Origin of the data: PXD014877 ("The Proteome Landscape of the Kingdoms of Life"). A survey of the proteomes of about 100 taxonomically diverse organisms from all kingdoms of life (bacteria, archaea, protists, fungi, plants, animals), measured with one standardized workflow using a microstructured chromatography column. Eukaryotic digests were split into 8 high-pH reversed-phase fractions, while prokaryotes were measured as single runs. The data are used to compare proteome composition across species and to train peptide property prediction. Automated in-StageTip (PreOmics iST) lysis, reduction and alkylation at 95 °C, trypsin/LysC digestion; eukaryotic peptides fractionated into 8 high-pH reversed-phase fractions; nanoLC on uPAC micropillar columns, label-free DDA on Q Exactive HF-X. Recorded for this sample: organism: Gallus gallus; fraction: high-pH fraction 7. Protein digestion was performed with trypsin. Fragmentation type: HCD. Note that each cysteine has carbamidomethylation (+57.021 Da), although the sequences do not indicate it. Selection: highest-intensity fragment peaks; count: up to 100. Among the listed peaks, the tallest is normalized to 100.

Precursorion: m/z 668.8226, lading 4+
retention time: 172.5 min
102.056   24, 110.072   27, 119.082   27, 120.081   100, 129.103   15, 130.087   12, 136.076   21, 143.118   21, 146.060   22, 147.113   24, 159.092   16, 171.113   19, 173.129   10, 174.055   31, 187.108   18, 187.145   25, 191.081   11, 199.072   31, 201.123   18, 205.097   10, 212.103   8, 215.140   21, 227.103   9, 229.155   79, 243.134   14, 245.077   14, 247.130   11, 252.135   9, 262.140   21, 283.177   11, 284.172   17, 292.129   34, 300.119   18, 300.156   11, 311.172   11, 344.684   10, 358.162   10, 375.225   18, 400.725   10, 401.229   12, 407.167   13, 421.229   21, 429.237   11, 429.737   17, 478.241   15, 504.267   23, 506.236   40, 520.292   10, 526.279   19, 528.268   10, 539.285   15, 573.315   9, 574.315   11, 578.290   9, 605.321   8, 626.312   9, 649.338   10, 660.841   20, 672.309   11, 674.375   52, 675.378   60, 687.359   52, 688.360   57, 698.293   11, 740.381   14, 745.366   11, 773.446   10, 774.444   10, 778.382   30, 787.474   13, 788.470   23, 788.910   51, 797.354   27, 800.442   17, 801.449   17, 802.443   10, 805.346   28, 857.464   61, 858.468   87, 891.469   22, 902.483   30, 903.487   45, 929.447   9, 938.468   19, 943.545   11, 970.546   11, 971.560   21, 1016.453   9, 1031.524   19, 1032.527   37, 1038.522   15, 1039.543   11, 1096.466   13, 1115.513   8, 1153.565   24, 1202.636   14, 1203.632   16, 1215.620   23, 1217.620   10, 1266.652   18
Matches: {"TW(+3.99)PDHGVPSDPGGVLDFLEEVHHK": "90%"}
Modified residues: oxidation to kynurenine on W2 | Formula: C120H174N32O38 | Error: -2.0 ppm | Explained intensity: 33% | Bonds covered: 15 of 23 | Residues whose order the peaks leave open: T1-W2, P3-G6, P8-D10, G12-V14
Assignments:
imm. E	102.056
imm. H	110.072
imm. F	120.081
y1-H2O	129.103
y1-NH3	130.087
y1	147.113
imm. W	159.092
int PGG	212.103
y2	284.172
b2	292.129
int PSD	300.119
int PGGV	311.172
int EEV	358.162
int PDHG	407.167
y3	421.229
int PDHGV	506.236
y4	520.292
y14+++	526.279
int PGGVLD	539.285
y5	649.338
b6	698.293
y13++	740.381
y6	778.382
y14++	788.910
b7	797.354
y7	891.469
y17-H2O++	929.447
y17++	938.468
y8	1038.522
b10	1096.466
y9	1153.565
y10	1266.652